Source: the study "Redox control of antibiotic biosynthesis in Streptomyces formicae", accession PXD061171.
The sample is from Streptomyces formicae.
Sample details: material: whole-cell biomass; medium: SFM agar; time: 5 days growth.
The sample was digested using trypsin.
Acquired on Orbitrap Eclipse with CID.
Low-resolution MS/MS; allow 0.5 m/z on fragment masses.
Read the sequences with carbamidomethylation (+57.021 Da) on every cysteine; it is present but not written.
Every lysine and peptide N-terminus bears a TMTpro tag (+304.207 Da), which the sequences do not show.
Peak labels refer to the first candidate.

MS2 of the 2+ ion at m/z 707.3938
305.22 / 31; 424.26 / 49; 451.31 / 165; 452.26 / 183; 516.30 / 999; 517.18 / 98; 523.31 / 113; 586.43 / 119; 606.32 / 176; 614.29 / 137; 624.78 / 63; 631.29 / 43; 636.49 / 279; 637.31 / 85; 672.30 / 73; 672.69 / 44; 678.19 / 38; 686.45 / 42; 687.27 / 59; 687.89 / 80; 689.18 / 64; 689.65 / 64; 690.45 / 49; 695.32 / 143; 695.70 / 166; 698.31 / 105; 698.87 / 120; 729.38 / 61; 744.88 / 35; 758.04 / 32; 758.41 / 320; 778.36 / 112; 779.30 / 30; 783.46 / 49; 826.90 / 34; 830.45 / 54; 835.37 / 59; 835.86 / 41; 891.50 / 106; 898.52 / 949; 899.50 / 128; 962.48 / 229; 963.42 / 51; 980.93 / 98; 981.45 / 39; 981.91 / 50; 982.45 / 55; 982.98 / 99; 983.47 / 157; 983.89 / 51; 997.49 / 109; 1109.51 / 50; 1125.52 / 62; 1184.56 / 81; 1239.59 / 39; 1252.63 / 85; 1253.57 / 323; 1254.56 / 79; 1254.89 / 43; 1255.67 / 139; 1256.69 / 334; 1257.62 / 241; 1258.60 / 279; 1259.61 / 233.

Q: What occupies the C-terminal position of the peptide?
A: It is arginine (R).

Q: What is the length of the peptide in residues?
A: A total of 9 residues.

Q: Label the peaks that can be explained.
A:
516.30: y4
631.29: y5 +D
778.36: y6 +F
891.50: y7 +I
962.48: y8 +A
452.26: b1 +F
523.31: b2 +A
636.49: b3 +I
783.46: b4 +F
898.52: b5 +D
997.49: b6 +V
1125.52: b7 +Q
1239.59: b8 +N
614.29: y5-NH3
424.26: a1
698.31: p-H2O++
517.18: y4 13C
637.31: b3 13C
779.30: y6 13C
899.50: b5 13C
963.42: y8 13C

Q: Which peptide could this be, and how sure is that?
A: FAIFDVQNR
Chance of being right: 0.99

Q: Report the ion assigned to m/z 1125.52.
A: At m/z 1125.52 the ion is b7, which denotes the first 7 residues (FAIFDVQ), charge 1+.

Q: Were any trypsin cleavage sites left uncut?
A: The peptide contains none.

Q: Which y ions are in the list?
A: y4, y5, y6, y7 and y8.

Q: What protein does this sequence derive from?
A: Aminodeoxyfutalosine deaminase/Imidazolonepropionase-like composite domain-containing protein (KY5_4698, A0A291QDX5), residues 166 to 174.